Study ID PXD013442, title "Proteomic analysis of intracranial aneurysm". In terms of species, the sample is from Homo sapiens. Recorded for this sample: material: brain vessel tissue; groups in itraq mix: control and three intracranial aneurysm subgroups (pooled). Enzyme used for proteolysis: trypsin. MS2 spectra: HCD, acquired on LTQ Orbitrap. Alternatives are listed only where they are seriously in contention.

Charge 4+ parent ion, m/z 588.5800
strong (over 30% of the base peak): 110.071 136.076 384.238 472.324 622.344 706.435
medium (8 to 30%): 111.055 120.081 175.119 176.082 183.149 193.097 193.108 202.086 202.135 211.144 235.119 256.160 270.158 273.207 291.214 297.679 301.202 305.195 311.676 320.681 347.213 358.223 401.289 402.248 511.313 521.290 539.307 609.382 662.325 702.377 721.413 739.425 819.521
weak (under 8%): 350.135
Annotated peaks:
immonium H	110.07
immonium Y	136.08
y1	175.12
int. PI-CO	183.15
b1	202.14
int. PI	211.14
int. PH	235.12
b4++	270.16
a2	273.21
b2	301.20
y5++	305.20
b5-H2O++	311.68
b5++	320.68
int. YEG	350.14
b3-H2O	384.24
y3	401.29
b3	402.25
y4	472.32
a4	511.31
b4-H2O	521.29
b4	539.31
y5	609.38
b5-H2O	622.34
y6	706.44
b6-H2O	721.41
b6	739.43
y7	819.52
Proposed sequence: (itraq4)-GVTHTVPIYEGYALPHAILR
Chance of being right: 99%
Mods: an iTRAQ 4-plex tag on the N-terminus | Molecular formula: C107[13C]3H171N28[15N]O28 | Calculated mass: 2350.2919 Da | Error: -0.4 ppm | Backbone bonds with an ion: 12 of 19 | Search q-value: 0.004 | Residues whose order the peaks leave open: P7-A13